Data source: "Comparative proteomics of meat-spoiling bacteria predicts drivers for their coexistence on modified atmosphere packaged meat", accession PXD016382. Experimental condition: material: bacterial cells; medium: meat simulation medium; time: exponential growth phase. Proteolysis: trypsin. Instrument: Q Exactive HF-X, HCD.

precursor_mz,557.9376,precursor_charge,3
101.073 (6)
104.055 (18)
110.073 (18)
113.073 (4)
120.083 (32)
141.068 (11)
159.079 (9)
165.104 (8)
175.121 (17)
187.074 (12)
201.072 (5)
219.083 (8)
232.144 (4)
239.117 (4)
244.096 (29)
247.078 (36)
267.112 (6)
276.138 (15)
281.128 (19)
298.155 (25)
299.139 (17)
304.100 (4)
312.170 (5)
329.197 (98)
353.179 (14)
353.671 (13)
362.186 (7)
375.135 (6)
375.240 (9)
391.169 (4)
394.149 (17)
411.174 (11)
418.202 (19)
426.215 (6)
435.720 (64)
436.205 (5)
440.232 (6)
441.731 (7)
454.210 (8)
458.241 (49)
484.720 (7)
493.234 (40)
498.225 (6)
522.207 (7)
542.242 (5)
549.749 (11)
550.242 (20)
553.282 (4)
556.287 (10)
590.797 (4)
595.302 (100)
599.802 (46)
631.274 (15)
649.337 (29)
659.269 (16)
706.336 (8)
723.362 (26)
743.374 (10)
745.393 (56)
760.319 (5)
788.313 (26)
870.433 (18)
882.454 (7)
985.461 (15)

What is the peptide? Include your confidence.
ADGMVSGATHPTGDTVR, probability 99%

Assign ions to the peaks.
745.39: y7, 599.80: y12(2+), 649.34: y13(2+), 244.10: b3, 104.06: imm M, 110.07: imm H, 175.12: y1, 187.07: b2, 556.29: y11(2+), 743.37: y15(2+), 375.24: y3, 159.08: a2, 441.73: y8(2+), 882.45: y8, 375.14: b4, 304.10: int. DGM, 590.80: y12-18(2+)

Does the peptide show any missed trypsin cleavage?
None present.

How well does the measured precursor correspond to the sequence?
The error is +13.6 ppm relative to the theoretical m/z of 557.9300.

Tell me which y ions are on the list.
y1, y3, y7, y8, y11, y12, y13 and y15.